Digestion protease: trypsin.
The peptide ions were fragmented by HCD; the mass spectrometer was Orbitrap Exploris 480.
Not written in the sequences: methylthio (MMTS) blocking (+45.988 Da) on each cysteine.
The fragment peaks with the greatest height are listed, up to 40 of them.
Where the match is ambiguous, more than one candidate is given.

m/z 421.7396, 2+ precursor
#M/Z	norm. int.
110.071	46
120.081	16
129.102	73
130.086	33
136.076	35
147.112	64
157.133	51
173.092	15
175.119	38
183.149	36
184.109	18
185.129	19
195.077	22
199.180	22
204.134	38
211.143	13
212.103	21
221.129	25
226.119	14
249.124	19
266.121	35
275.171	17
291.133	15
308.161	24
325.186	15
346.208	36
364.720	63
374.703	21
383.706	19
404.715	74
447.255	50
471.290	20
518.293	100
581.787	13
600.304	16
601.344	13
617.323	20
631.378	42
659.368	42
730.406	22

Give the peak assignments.
y1 (147.112), y2 (204.134), y3 (275.171), y4 (346.208), y5 (447.255), y6 (518.293), y7 (631.378), y8++ (364.720), b2 (212.103), b3 (325.186), y1-H2O (129.102), y1-NH3 (130.086), b2-NH3 (195.077), b3-NH3 (308.161), a2 (184.109), internal LA-CO (157.133), internal AT (173.092), internal PL-CO (183.149), internal LA (185.129), internal PL (211.143)

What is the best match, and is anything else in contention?
1. NPLATAAGK (99%)